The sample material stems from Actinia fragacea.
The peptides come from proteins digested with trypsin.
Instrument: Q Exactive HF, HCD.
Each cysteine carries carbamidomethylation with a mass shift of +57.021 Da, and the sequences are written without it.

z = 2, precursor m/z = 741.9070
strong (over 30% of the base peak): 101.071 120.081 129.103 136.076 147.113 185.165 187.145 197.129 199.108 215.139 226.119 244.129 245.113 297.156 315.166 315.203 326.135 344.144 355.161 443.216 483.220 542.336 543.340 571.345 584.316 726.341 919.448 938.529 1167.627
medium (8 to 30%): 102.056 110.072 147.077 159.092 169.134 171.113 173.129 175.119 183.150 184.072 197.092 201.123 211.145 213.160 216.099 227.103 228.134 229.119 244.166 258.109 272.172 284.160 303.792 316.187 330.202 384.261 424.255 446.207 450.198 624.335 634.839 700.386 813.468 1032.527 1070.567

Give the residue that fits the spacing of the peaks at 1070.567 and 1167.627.
Spacing 97.060 -> proline (P), residue mass 97.053.

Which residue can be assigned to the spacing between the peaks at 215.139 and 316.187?
Observed difference: 101.048. Matching residue: threonine (T). Residue mass: 101.048.

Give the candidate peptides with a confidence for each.
TLTPEQIEPVLDK
Confidence: 0.99

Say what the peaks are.
y1 = 147.113, y5 = 571.345, y6 = 700.386, y7 = 813.468, y9 = 1070.567, y10 = 1167.627, y10^2+ = 584.316, y11^2+ = 634.839, b2 = 215.139, b3 = 316.187, y1-H2O = 129.103, y2-H2O = 244.129, y2-NH3 = 245.113, b2-H2O = 197.129, a2 = 187.145, PEQ internal = 355.161, imm Q = 101.071, imm E = 102.056

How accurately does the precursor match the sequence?
Theoretical m/z 741.9061; mass error +1.2 ppm.

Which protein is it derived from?
LOW QUALITY PROTEIN: signal recognition particle receptor subunit alpha-like isoform X1 (LOC116295319, A0A6P8HUK7, Actinia tenebrosa), residues 337 to 349.

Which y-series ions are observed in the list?
y1, y5, y6, y7, y9, y10 and y11.

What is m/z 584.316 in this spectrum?
The annotation at m/z 584.316 is y10^2+, which stands for the last 10 residues (PEQIEPVLDK), charge 2+.